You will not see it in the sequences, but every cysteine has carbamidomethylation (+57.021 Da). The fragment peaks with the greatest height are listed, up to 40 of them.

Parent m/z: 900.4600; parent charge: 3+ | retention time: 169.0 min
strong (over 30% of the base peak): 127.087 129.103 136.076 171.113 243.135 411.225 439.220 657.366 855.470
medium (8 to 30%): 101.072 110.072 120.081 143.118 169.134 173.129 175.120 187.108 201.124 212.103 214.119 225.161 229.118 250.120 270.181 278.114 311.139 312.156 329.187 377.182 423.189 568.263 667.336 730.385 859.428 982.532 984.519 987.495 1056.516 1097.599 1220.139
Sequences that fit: {"[Gln->pyro-Glu]-QDVIEVIEKAHNNELEPTPGNTLR": "strong"}
Mods: cyclisation to pyroglutamate on the N-terminus; Molecular formula: C116H187N33O41; Monoisotopic mass: 2698.3562 Da; Precursor error: +0.7 ppm; Matched intensity: 38%; From protein: DNA-directed RNA polymerase II subunit RPB1 (POLR2A, P24928); Position in protein: 711-734; Protein's organism: Homo sapiens; Precursor neutral mass: 2698.358 Da
Peak annotations: 855.47 [y8], 411.23 [a4], 657.37 [y6], 439.22 [b4], 110.07 [imm(H)], 984.52 [y9], 568.26 [b5], 667.34 [b6], 175.12 [y1], 101.07 [imm(Q)], 1097.60 [y10], 329.19 [y6++]

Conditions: Organism: Homo sapiens. Conditions of this sample: material: peripheral blood mononuclear cells; treatment: untreated control; extract: nuclear proteins; method: Q Exactive LC-MS/MS. Cleavage enzyme: trypsin. These are HCD spectra.